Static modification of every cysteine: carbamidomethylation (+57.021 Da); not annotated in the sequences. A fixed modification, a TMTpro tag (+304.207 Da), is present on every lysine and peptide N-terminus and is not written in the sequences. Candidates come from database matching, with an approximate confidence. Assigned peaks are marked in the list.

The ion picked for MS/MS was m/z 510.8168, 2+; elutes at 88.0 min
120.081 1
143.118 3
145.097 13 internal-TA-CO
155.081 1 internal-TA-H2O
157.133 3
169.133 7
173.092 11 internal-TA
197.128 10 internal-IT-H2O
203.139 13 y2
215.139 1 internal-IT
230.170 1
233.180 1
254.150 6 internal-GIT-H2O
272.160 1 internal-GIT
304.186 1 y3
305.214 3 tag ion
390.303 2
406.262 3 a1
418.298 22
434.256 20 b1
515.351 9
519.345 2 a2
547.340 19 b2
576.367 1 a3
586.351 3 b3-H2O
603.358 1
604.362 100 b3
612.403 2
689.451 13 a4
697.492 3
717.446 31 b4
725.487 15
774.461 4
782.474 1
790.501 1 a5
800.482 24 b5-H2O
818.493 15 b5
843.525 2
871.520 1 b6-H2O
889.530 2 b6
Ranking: {"ELGITAL": 0.99}
PTMs: only the fixed ones; Chemical formula: C40[13C]7H82N8[15N]2O14; Calculated mass: 1019.6188 Da; Mass error: +0.3 ppm; Matched intensity: 80%; Bond coverage: 6 of 6; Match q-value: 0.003; Peptide ends: one end was not made by the enzyme; Residues the ladder does not order: none

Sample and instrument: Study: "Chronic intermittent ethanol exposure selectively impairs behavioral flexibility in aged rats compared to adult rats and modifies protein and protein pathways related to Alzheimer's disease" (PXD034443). Sample origin: Rattus norvegicus. Experimental condition: material: hippocampus; time: aged (70 weeks old at start); tmt mix: ethanol gavage and water gavage rats; fraction: 23. The proteins had been digested by trypsin. The instrument used was Q Exactive HF.